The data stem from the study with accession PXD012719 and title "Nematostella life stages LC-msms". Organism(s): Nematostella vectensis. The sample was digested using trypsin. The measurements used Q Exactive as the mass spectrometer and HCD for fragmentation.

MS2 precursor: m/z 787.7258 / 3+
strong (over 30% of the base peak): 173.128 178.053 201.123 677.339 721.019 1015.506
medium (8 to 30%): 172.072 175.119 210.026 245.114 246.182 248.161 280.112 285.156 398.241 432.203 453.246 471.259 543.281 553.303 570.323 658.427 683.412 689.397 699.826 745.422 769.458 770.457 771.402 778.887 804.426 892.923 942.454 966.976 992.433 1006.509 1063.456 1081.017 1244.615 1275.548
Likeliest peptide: SIMPSQEDIKEEAVDSRAEVK (90%)
PTMs: none
Chemical formula: C98H165N27O38S
Precursor mass error: +1.1 ppm
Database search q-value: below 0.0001
From protein: Thypedin (NEMVEDRAFT_v1g238389, A7RHW3)
Taxon: Nematostella vectensis
Order taken from the database: S1-I2, S5-V14, S16-E19, V20-K21
Peak annotations: 173.128 -> a2 | 201.123 -> b2 | 246.182 -> y2 | 543.281 -> y10-H2O++ | 677.339 -> y18+++ | 689.397 -> y6 | 721.019 -> y19+++ | 804.426 -> y7 | 966.976 -> y17++ | 1006.509 -> y18-H2O++ | 1015.506 -> y18++ | 1081.017 -> y19++